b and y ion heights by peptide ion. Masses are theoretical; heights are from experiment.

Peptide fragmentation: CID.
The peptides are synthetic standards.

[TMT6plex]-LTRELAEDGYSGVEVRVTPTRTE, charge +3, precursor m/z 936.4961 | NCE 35
-----
343.254=2 (b1)
405.209=1 (y3)
421.768=1 (b5++)
444.302=1 (b2)
457.287=1 (b6++)
521.808=12 (b7++)
529.801=22 (y9++)
579.322=24 (b8++)
594.323=1 (y10++)
600.403=3 (b3)
603.310=7 (y5)
607.833=2 (b9++)
643.857=1 (y11++)
672.367=4 (y12++)
689.364=4 (b10++)
704.357=7 (y6)
715.884=6 (y13++)
729.446=4 (b4)
732.880=3 (b11++)
761.391=15 (b12++)
797.415=4 (y14++)
803.426=20 (y7)
810.925=7 (b13++)
825.926=100 (y15++)
842.530=4 (b5)
875.446=8 (b14++)
883.439=20 (y16++)
913.567=4 (b6)
924.981=6 (b15++)
947.961=1 (y17++)
983.479=4 (y18++)
1003.031=5 (b16++)
1040.021=11 (y19++)
1042.609=14 (b7)
1052.565=2 (b17++)
1058.595=3 (y9)
1103.089=1 (b18++)
1104.543=7 (y20++)
1157.636=75 (b8)
1182.593=1 (y21++)
1202.140=2 (b20++)
1214.658=3 (b9)
1286.706=2 (y11)
1377.721=2 (b10)
1521.775=1 (b12)
1749.886=9 (b14)
-----

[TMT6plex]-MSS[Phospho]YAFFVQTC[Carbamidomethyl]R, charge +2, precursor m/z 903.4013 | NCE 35
-----
335.150=3 (y2)
361.211=13 (b1)
436.197=11 (y3)
448.243=11 (b2)
564.256=28 (y4)
596.284=1 (y9++)
615.241=2 (b3)
663.324=25 (y5)
723.300=2 (y11++)
778.304=11 (b4)
810.393=100 (y6)
849.342=38 (b5)
957.461=43 (y7)
996.410=27 (b6)
1028.498=28 (y8)
1143.478=17 (b7)
1191.562=83 (y9)
1242.547=23 (b8)
1358.560=6 (y10)
1370.605=11 (b9)
1445.592=4 (y11)
1631.684=4 (b11)
-----

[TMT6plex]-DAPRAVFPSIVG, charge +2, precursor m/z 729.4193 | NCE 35
-----
345.197=12 (b1)
416.234=3 (b2)
420.250=2 (b6++)
472.277=3 (y5)
493.785=7 (b7++)
542.311=3 (b8++)
585.827=42 (b9++)
619.345=9 (y6)
642.369=100 (b10++)
669.388=2 (b4)
691.903=93 (b11++)
839.494=4 (b6)
986.562=14 (b7)
1042.604=6 (y10)
1113.641=14 (y11)
1170.647=9 (b9)
1283.731=9 (b10)
-----

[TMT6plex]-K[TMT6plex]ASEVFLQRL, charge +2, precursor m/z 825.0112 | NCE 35
-----
288.203=2 (y2)
416.262=10 (y3)
487.308=14 (b5++)
496.282=1 (y8++)
529.346=3 (y4)
531.801=1 (y9++)
560.842=39 (b6++)
587.428=26 (b1)
617.384=26 (b7++)
658.465=13 (b2)
676.414=16 (y5)
681.413=43 (b8++)
745.497=38 (b3)
759.464=100 (b9++)
775.482=48 (y6)
874.540=40 (b4)
904.525=4 (y7)
973.608=15 (b5)
991.557=14 (y8)
1062.594=39 (y9)
1120.677=13 (b6)
1233.761=17 (b7)
1361.819=9 (b8)
-----

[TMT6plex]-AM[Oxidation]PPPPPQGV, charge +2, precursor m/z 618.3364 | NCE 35
-----
400.219=10 (y4)
448.243=100 (b2)
497.272=27 (y5)
545.295=10 (b3)
594.325=13 (y6)
642.348=10 (b4)
691.377=3 (y7)
739.401=23 (b5)
788.430=67 (y8)
836.454=10 (b6)
-----

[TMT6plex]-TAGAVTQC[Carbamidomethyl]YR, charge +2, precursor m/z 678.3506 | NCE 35
-----
331.218=25 (b1)
402.255=25 (b2)
459.276=25 (b3)
530.314=50 (b4)
629.382=100 (b5)
727.319=25 (y5)
730.430=25 (b6)
858.488=50 (b7)
954.446=75 (y8)
1018.519=25 (b8)
1025.483=75 (y9)
1181.582=25 (b9)
-----

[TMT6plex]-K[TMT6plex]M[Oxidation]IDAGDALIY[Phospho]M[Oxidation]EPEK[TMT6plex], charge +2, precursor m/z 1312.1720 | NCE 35
-----
376.276=9 (y1)
505.318=1 (y2)
587.428=13 (b1)
602.371=43 (y3)
695.394=1 (b9++)
731.414=9 (y4)
734.464=6 (b2)
751.936=1 (b10++)
767.359=1 (y10++)
847.548=6 (b3)
878.449=9 (y5)
945.444=2 (y14++)
962.575=81 (b4)
1011.490=1 (b13++)
1018.962=2 (y15++)
1033.612=10 (b5)
1060.016=7 (b14++)
1090.633=6 (b6)
1121.479=26 (y6)
1124.538=6 (b15++)
1205.660=100 (b7)
1234.563=17 (y7)
1276.697=14 (b8)
1347.647=5 (y8)
1389.781=11 (b9)
1418.684=78 (y9)
1502.865=23 (b10)
1533.711=5 (y10)
1590.732=8 (y11)
1661.770=62 (y12)
1745.895=8 (b11)
1776.797=8 (y13)
1889.880=4 (y14)
1892.930=3 (b12)
-----